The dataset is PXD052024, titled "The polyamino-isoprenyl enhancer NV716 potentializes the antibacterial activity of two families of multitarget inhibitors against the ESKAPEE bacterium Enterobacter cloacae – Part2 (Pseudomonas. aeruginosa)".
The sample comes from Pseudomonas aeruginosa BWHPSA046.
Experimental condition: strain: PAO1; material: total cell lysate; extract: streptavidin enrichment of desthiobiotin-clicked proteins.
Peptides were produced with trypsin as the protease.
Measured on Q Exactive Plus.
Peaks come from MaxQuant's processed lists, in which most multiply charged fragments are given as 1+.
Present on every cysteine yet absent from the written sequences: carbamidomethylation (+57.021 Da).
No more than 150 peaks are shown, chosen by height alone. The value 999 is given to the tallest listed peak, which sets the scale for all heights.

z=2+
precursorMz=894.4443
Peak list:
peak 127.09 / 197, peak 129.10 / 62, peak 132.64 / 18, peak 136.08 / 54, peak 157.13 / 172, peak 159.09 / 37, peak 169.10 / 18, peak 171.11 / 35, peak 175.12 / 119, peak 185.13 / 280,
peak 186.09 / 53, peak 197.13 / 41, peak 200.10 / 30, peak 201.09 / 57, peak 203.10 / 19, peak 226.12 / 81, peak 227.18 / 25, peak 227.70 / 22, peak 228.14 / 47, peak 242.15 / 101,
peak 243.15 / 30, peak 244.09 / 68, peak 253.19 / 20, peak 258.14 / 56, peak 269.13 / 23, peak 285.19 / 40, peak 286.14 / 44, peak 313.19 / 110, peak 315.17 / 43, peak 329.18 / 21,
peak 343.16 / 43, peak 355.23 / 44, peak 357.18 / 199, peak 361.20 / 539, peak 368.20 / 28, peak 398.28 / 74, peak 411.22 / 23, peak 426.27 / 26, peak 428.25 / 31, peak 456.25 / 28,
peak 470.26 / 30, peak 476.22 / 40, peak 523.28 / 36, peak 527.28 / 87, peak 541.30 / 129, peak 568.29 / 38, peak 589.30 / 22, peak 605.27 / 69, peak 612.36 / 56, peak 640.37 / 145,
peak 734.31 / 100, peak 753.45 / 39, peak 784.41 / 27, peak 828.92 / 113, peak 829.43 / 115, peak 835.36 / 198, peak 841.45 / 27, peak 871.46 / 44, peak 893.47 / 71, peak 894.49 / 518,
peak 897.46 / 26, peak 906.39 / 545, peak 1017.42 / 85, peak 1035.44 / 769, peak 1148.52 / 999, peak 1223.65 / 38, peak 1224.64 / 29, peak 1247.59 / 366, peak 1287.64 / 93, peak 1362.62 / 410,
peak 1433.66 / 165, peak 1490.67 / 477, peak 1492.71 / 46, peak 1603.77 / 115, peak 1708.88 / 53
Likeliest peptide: ALLGADVLEATEEDWR
Reliability: 99%
Calculated mass: 1786.8737 Da
Error: +0.2 ppm
Matched intensity: 72%
Bond coverage: 14 of 15
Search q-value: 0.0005
Source protein: Gamma-glutamyl phosphate reductase (proA, Q9HX20)
Residues: 299-314
Organism: Pseudomonas aeruginosa
Residues the ladder does not order: A1-L2
Fragment matches: 157.13 a2, 159.09 immonium W, 171.11 int. LG, 175.12 y1, 185.13 b2, 201.09 int. EA, 227.18 int. LL, 242.15 int. LGA, 244.09 int. GAD, 286.14 int. ADV, 343.16 int. GADV, 355.23 b4, 357.18 int. LGAD, 361.20 y2, 398.28 a5, 426.27 b5, 476.22 y3, 523.28 b6-H2O, 541.30 b6, 605.27 y4, 640.37 b7, 734.31 y5, 753.45 b8, 835.36 y6, 906.39 y7, 1017.42 y8-H2O, 1035.44 y8, 1148.52 y9, 1247.59 y10, 1362.62 y11, 1433.66 y12, 1490.67 y13, 1603.77 y14